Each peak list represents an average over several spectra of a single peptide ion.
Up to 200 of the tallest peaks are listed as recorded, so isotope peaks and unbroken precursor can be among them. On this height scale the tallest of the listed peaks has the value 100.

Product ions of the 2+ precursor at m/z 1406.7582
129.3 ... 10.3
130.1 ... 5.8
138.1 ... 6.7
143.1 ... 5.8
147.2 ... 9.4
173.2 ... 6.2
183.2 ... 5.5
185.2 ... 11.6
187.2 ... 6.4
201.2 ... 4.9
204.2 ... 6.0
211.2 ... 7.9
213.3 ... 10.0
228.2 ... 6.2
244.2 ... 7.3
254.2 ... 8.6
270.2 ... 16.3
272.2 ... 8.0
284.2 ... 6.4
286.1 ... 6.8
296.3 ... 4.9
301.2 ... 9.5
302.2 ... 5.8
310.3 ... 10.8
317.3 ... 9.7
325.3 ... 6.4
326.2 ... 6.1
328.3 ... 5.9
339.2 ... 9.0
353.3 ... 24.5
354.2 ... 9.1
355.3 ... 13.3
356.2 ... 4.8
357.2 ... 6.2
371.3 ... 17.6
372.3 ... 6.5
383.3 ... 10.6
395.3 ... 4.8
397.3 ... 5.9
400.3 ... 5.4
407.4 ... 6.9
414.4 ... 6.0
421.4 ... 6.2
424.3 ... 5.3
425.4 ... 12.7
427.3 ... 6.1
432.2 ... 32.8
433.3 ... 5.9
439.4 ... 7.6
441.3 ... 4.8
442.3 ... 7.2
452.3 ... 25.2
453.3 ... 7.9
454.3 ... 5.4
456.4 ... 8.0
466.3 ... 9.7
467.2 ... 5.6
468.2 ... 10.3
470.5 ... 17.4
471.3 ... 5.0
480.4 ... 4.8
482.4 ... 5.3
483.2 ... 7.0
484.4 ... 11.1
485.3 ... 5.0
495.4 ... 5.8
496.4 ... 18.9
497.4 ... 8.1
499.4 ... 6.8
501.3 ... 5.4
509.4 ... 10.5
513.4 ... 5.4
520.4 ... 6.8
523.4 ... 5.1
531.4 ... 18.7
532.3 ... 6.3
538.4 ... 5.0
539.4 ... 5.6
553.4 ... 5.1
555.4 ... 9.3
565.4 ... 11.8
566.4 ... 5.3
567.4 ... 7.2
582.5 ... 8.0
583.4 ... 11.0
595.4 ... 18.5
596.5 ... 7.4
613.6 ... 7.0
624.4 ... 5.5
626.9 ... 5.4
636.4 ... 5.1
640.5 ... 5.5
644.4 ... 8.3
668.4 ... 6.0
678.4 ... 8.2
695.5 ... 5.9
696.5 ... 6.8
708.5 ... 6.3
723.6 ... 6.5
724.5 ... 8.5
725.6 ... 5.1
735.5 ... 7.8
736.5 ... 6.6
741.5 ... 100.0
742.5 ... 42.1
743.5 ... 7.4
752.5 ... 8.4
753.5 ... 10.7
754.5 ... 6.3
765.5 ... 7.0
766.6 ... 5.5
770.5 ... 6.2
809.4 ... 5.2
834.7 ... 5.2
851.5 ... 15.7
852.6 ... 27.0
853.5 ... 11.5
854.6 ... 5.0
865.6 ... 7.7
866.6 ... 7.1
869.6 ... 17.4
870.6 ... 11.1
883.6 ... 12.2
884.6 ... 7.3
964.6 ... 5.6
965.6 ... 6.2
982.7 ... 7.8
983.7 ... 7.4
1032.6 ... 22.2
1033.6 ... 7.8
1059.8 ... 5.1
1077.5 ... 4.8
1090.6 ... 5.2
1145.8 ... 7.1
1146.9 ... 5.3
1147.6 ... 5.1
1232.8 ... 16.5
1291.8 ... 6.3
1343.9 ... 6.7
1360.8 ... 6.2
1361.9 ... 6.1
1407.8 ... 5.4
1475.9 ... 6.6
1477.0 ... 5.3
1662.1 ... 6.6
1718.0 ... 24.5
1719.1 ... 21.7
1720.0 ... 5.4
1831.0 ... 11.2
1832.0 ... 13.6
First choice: IVGITVGNEVLGGQDQSLYQPLVDAVK [near certain]
Mods: none
Chemical formula: C125H206N32O41
Intensity explained: 47%
Stretches of unproven order: I1-V2, N8-E9, G12-Q14, A25-V26
Explained peaks: 147.2 -> y1; 185.2 -> a2; 213.3 -> b2; 270.2 -> b3; 317.3 -> y3; 355.3 -> a4; 383.3 -> b4; 432.2 -> y4; 433.3 -> y4 M+1; 456.4 -> a5; 466.3 -> b5-H2O; 484.4 -> b5; 513.4 -> y5-H2O; 531.4 -> y5; 532.3 -> y5 M+1; 555.4 -> a6; 565.4 -> b6-H2O; 566.4 -> b6-H2O M+1; 583.4 -> b6; 640.5 -> b7; 644.4 -> y6; 723.6 -> y7-H2O; 724.5 -> y7-NH3; 725.6 -> y7-NH3 M+1; 741.5 -> y7; 742.5 -> y7 M+1; 851.5 -> y8-H2O; 852.6 -> y8-NH3; 853.5 -> y8-NH3 M+1; 865.6 -> b9-H2O; 869.6 -> y8; 870.6 -> y8 M+1; 883.6 -> b9; 884.6 -> b9 M+1; 964.6 -> b10-H2O; 982.7 -> b10; 1032.6 -> y9; 1033.6 -> y9 M+1; 1145.8 -> y10; 1146.9 -> y10 M+1; 1232.8 -> y11; 1360.8 -> y12; 1361.9 -> y12 M+1; 1475.9 -> y13; 1477.0 -> y13 M+1; 1718.0 -> y16; 1719.1 -> y16 M+1; 1831.0 -> y17; 1832.0 -> y17 M+1

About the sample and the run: The sample was obtained from Zea mays. Which fragmentation method? HCD. Low-resolution MS/MS; allow 0.5 m/z on fragment masses.